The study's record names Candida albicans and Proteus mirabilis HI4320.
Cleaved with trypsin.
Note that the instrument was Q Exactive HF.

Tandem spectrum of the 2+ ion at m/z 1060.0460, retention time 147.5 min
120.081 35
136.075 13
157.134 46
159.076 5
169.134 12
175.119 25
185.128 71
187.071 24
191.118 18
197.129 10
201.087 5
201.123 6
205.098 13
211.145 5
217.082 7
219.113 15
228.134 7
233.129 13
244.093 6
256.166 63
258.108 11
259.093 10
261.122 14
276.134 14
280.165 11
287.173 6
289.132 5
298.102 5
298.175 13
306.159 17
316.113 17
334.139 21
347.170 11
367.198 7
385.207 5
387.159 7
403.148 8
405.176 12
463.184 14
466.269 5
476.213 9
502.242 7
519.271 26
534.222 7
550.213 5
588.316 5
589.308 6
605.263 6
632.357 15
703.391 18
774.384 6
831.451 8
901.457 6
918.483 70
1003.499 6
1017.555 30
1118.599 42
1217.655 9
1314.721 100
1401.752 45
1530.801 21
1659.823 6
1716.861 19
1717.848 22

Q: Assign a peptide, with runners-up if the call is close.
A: AIAFGEESPVTVSQAINVMR
Estimated probability: 0.99
Competing matches: none close

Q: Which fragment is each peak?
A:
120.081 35 F immonium
136.075 13 ?
157.134 46 a(2)
159.076 5 internal GE-CO
169.134 12 internal PV-CO
175.119 25 y(1)
185.128 71 b(2)
187.071 24 internal GE
191.118 18 internal AF-CO
197.129 10 internal PV
201.087 5 ?
201.123 6 internal VT
205.098 13 internal FG
211.145 5 ?
217.082 7 internal ES
219.113 15 internal AF
228.134 7 internal IN
233.129 13 ?
244.093 6 ?
256.166 63 b(3)
258.108 11 ?
259.093 10 internal EE
261.122 14 ?
276.134 14 internal AFG
280.165 11 internal PVT-H2O
287.173 6 ?
289.132 5 y(2)-NH3
298.102 5 internal GEE-H2O
298.175 13 internal PVT
306.159 17 y(2)
316.113 17 internal GEE
334.139 21 internal FGE
347.170 11 ?
367.198 7 ?
385.207 5 internal SPVT
387.159 7 ?
403.148 8 internal GEES
405.176 12 internal AFGE
463.184 14 internal FGEE
466.269 5 ?
476.213 9 ?
502.242 7 y(4)-NH3
519.271 26 y(4)
534.222 7 ?
550.213 5 ?
588.316 5 ?
589.308 6 ?
605.263 6 ?
632.357 15 y(5)
703.391 18 y(6)
774.384 6 ?
831.451 8 y(7)
901.457 6 y(8)-NH3
918.483 70 y(8)
1003.499 6 ?
1017.555 30 y(9)
1118.599 42 y(10)
1217.655 9 ?
1314.721 100 y(12)
1401.752 45 y(13)
1530.801 21 y(14)
1659.823 6 ?
1716.861 19 y(16)
1717.848 22 ?

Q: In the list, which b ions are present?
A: b2 and b3.